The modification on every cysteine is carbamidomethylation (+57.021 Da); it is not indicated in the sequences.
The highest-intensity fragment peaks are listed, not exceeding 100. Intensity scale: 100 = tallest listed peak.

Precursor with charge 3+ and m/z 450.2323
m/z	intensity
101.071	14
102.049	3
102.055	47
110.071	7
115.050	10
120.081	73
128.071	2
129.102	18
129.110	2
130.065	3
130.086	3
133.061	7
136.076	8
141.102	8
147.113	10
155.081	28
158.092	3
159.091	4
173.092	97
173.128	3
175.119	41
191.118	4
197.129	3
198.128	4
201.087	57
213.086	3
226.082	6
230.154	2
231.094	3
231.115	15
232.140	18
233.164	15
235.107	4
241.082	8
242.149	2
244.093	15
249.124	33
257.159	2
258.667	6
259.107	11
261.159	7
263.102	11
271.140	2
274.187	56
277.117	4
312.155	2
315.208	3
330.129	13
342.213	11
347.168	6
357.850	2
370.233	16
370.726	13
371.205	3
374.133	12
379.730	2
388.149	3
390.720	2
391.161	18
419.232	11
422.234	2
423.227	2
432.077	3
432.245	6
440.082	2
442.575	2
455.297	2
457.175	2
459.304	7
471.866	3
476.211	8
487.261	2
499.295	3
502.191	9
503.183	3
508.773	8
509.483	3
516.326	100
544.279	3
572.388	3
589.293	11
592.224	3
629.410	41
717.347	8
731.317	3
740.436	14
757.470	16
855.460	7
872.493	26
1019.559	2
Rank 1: AEEFDQIK[+114.0429]VR
Confidence: 0.99
Modified residues: a diglycine remnant of ubiquitin on K8; Elemental formula: C58H93N17O20; Precursor error: -2.4 ppm; Share of listed intensity explained: 68%; Cleavages seen: 8 of 9; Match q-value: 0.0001; From protein: Activating signal cointegrator 1 complex subunit 3 (Ascc3, E9PZJ8); Observed mass: 1347.675 Da
Fragment annotation:
101.071 imm Q
102.055 imm E
120.081 imm F
158.092 y1-NH3
173.092 a2
175.119 y1
201.087 b2
235.107 internal-FD-CO
242.149 internal-QI
244.093 internal-DQ
249.124 internal-EF-CO
257.159 y2-NH3
258.667 y3++
259.107 internal-EF-H2O
263.102 internal-FD
274.187 y2
277.117 internal-EF
315.208 y4++
330.129 b3
342.213 internal-K[+114.0429]V
370.726 y5-NH3++
391.161 internal-FDQ
455.297 internal-IK[+114.0429]V
499.295 y3-NH3
516.326 y3
592.224 b5
629.410 y4
740.436 y5-NH3
757.470 y5
855.460 y6-NH3
872.493 y6
1019.559 y7

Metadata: The biological material was derived from Mus musculus. Conditions of this sample: material: macrophages; treatment: lipopolysaccharide; extract: K-ε-GG ubiquitin remnant peptide enrichment. The protease used was trypsin. Spectra were recorded on Q Exactive using HCD fragmentation.